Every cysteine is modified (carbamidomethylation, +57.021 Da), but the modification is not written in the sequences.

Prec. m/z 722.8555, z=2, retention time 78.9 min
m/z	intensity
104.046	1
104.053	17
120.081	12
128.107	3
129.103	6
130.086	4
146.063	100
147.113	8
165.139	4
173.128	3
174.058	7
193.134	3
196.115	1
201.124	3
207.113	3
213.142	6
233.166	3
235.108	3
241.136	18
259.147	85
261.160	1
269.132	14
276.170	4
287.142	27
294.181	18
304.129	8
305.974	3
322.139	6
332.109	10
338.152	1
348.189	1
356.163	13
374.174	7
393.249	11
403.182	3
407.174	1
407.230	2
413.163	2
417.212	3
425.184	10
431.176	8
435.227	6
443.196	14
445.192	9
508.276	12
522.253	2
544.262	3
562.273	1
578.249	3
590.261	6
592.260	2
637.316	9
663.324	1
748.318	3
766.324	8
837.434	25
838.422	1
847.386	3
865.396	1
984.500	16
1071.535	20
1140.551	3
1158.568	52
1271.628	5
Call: [Acetyl]-MLSSFLSEDVFK, 85%
PTMs: acetylation on the N-terminus; Mass error: +0.6 ppm; Intensity explained: 84%; Bonds covered: 10 of 11; Precursor neutral mass: 1443.696 Da; Order taken from the database: L6-S7
Marked peaks:
147.113 y1
294.181 y2
393.249 y3
508.276 y4
637.316 y5
837.434 y7
984.500 y8
1071.535 y9
1158.568 y10
174.058 b1
287.142 b2
374.174 b3
129.103 y1-H2O
130.086 y1-NH3
276.170 y2-H2O
1140.551 y10-H2O
269.132 b2-H2O
356.163 b3-H2O
443.196 b4-H2O
590.261 b5-H2O
146.063 a1
259.147 a2
173.128 internal LS-CO
201.124 internal LS
207.113 internal SF-CO
233.166 internal FL-CO
235.108 internal SF
261.160 internal FL
304.129 internal SSF-H2O
322.139 internal SSF
332.109 internal SED
348.189 internal SFL
431.176 internal SEDV
445.192 internal LSED
104.053 immonium M
120.081 immonium F

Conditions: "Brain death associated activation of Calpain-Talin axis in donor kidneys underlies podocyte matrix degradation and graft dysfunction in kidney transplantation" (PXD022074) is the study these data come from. The specimen is from Homo sapiens. The study asks whether proteolytic degradation of podocyte cytoskeletal proteins in kidneys donated after brain death relates to post-transplant graft dysfunction. Pooled donor kidney biopsies from suboptimal and good outcome groups were separated by SDS-PAGE, and gel lanes were cut into slices for protein topography and migration analysis (PROTOMAP). Each pool was run in two aliquot lanes. The digestion used trypsin. Instrument of acquisition: Q Exactive HF.